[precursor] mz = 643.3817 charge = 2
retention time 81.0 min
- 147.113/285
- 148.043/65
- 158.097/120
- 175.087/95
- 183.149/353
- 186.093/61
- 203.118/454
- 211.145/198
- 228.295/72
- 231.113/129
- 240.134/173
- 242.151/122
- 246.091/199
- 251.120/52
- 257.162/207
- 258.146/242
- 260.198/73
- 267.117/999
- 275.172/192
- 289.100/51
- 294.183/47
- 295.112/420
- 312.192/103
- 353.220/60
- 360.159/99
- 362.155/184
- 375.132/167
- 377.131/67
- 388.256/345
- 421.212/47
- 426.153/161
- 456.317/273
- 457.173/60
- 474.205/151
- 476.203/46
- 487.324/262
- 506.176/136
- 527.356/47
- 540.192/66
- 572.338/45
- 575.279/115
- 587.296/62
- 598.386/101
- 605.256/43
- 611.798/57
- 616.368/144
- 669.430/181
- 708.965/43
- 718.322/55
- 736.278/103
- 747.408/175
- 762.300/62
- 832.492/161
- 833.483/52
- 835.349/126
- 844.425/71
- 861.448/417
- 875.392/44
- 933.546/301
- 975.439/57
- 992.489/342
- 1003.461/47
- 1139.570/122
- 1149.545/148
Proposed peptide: AAPLTYAAAPVLK (99%)
Elemental formula: C61H100N14O16; Calculated mass: 1284.7442 Da; Backbone bonds with an ion: 10 of 12; Observed mass: 1284.749 Da; Cleavage: one end was not made by the enzyme
Peak labels: y9 at 933.55, y1 at 147.11, y4 at 456.32, y7 at 669.43, b3 at 240.13, y8 at 832.49, y6 at 598.39, y2 at 260.20, b4 at 353.22, y5 at 527.36, y11²⁺ at 572.34

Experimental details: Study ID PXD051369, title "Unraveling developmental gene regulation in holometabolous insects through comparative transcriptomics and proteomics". Organism: Bombyx mori. Conditions of this sample: material: whole animal; time: pupa, day 3 post-pupation; stage: pupa. Cleavage enzyme: trypsin. Which instrument and fragmentation? Orbitrap Exploris 480 and HCD.